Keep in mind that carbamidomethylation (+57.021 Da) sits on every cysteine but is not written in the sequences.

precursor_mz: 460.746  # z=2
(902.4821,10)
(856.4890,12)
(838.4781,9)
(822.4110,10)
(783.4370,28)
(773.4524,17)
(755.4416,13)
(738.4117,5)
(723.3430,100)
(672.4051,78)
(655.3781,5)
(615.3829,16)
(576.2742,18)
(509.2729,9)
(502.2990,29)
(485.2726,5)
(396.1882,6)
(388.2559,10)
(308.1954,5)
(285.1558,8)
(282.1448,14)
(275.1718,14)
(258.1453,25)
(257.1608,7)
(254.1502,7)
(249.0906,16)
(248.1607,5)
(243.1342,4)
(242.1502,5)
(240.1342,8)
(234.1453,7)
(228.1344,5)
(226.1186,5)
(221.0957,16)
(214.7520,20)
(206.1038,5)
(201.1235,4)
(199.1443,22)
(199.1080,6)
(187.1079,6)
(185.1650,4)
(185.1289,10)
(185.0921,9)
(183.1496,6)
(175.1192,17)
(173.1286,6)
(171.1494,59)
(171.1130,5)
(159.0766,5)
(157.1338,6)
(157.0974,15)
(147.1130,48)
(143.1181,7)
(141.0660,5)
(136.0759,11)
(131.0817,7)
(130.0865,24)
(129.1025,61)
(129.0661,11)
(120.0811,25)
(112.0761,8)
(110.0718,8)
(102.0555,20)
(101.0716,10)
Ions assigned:
147.1130 y1
275.1718 y2
388.2559 y3
502.2990 y4
615.3829 y5
308.1954 y5^2
672.4051 y6
773.4524 y7
249.0906 b2
129.1025 y1-H2O
130.0865 y1-NH3
257.1608 y2-H2O
258.1453 y2-NH3
485.2726 y4-NH3
655.3781 y6-NH3
755.4416 y7-H2O
185.0921 b2-CH4SO
221.0957 a2
285.1558 int. GLN
101.0716 immonium Q
Candidates, best first: {"M(ox)TGLNLQK": "99%"}
PTMs: oxidation on M1
Chemical formula: C38H69N11O13S
Explained intensity: 43%
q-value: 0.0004
Species: Homo sapiens

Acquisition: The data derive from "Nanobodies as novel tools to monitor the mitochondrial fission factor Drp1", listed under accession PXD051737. organism=Homo sapiens. Recorded for this sample: strain: HEK293; material: cell lysate pull-down (bound fraction); extract: nanotrap immunoprecipitation. The protease here was trypsin. Instrument for these spectra: Q Exactive HF. Fragment peaks have been charge-reduced to 1+ wherever their charge could be determined.